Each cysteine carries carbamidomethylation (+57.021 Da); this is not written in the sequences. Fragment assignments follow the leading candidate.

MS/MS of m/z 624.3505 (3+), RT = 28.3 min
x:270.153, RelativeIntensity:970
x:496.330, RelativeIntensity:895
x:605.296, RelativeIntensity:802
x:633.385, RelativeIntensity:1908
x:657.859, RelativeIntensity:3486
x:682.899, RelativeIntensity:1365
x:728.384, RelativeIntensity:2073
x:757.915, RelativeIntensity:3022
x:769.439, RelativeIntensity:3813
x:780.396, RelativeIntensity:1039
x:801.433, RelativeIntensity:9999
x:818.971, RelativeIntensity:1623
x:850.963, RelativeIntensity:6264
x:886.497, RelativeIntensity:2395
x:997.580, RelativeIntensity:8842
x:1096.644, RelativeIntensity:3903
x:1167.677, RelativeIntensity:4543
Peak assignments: 496.330 -> y4+; 633.385 -> y5+; 657.859 -> y12++; 757.915 -> y14++; 769.439 -> y15-CH4SO++; 801.433 -> y15++; 818.971 -> y16-CH4SO++; 850.963 -> y16++; 886.497 -> y17++; 997.580 -> y9+; 1096.644 -> y10+; 1167.677 -> y11+
Interpretation: VAVSSLM(+15.99)AVGAVHHHLVK
ID confidence: 0.99
PTMs: oxidation on M7 | Theoretical neutral mass: 1870.0247 Da | Precursor error: +2.6 ppm | Bond coverage: 10 of 17 | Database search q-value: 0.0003 | Residues whose order the peaks leave open: S5-L6, G10-H13, H15-K18

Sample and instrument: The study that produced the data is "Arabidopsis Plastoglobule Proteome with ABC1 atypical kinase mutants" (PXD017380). Taxon: Arabidopsis thaliana. Thylakoids pelleted from leaf homogenate; plastoglobules released by sonication and floated on sucrose, lyophilized; SDS-PAGE, lanes cut into 7 or 9 slices, in-gel trypsin digestion; label-free nano-LC-MS/MS on Q Exactive. Sample conditions: strain: Col-0; time: 2.5 weeks growth; medium: soil, 16 hour photoperiod. Peptides were generated by digestion with trypsin. Instrument used: Q Exactive.